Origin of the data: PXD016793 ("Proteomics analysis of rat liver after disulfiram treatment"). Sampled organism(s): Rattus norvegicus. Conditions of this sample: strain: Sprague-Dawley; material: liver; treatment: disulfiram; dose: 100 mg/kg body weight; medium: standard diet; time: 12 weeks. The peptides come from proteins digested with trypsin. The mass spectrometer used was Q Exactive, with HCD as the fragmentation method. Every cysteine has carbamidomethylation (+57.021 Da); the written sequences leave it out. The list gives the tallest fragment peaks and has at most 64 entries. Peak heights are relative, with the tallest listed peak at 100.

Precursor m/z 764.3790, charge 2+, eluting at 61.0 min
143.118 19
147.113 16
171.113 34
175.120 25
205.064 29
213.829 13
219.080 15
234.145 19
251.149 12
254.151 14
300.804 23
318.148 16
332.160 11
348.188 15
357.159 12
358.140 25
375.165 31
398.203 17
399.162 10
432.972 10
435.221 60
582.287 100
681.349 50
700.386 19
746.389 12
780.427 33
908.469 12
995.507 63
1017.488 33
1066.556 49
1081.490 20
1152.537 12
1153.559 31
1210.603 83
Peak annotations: {"y1": 147.113, "y2": 234.145, "y3": 348.188, "y4": 435.221, "y5": 582.287, "y6": 681.349, "y7": 780.427, "y8": 908.469, "y9": 995.507, "y10": 1066.556, "y12": 1210.603, "b2": 171.113, "b3": 318.148, "b4": 375.165, "b3-CH4SO": 254.151, "b4-H2O": 357.159, "b5-CH4SO": 398.203, "a2": 143.118, "M[+15.9949]G internal": 205.064, "AM[+15.9949] internal": 219.080}
Top hit: VAM[+15.9949]GSASQVVFSNSK - 99%
Modified residues: oxidation on M3
Calculated monoisotopic mass: 1526.7399 Da
Error: +2.3 ppm
Intensity explained: 73%
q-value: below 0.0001
Source protein: Beta-galactoside alpha-2,6-sialyltransferase 1 (St6gal1, P13721)
Residues: 51-65
Protein's organism: Rattus norvegicus
Neutral mass: 1526.743 Da
Stretches of unproven order: V1-A2